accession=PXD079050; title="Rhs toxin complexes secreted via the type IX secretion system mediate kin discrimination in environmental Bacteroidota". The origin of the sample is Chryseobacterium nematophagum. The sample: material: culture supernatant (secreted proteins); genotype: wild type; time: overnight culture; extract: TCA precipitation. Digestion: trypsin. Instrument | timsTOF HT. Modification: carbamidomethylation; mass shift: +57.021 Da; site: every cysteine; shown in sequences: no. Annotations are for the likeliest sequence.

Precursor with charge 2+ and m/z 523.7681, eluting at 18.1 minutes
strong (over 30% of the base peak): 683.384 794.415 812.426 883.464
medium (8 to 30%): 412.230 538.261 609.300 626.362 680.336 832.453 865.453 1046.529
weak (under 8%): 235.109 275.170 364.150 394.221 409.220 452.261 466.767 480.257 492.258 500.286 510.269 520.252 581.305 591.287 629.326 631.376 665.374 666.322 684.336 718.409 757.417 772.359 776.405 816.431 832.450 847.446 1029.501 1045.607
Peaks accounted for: y3 +AGK (275.170) | y4 +H (412.230) | y6 +TI (626.362) | y7 +G (683.384) | y8 +E (812.426) | y9 +A (883.464) | b2 +YA (235.109) | b3 +E (364.150) | b7 (772.359) | y4-H2O (394.221) | y7-H2O (665.374) | y8-H2O (794.415) | y9-H2O (865.453) | precursor (1046.529) | internal-GTIH (409.220)
Top hit: YAEGTIHAGK
How sure: 99%
Alternative assignments: n/a
Monoisotopic mass: 1045.5193 Da | Share of listed intensity explained: 72% | Backbone bonds with an ion: 6 of 9 | Protein: Small ribosomal subunit protein bS1 (D1631_12990, A0A3M7L991) | Residues: 479-488 | Taxon: Chryseobacterium nematophagum | Observed mass: 1045.522 Da | Stretches of unproven order: T5-I6, A8-K10